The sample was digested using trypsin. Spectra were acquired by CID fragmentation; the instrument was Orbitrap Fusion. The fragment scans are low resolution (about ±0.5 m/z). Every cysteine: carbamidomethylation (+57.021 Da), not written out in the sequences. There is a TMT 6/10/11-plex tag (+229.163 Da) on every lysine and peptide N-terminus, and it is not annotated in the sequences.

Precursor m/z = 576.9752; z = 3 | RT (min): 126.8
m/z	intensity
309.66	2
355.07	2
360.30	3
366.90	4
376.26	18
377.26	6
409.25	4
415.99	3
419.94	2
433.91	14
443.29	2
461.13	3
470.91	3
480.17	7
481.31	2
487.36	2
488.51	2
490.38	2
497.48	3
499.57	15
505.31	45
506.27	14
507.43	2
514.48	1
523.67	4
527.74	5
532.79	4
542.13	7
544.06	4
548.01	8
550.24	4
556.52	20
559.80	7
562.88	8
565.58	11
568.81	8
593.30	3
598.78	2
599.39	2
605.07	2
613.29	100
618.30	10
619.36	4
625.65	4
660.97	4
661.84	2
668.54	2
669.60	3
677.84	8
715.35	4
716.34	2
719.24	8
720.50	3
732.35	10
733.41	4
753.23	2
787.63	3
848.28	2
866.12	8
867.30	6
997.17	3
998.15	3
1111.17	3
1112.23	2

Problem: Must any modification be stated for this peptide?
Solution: Yes - oxidation on M4.

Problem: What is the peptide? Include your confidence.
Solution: NVEM(+15.99)FMNIEK, very strong, 98%

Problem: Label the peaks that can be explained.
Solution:
  376.26 y1
  377.26 y1 isotope
  433.91 b5²⁺
  499.57 b6²⁺
  505.31 y2
  506.27 y2 isotope
  556.52 b7²⁺
  613.29 b8²⁺
  618.30 y3
  619.36 y3 isotope
  715.35 y4-NH3
  716.34 y4-NH3 isotope
  719.24 b4
  732.35 y4
  733.41 y4 isotope
  866.12 b5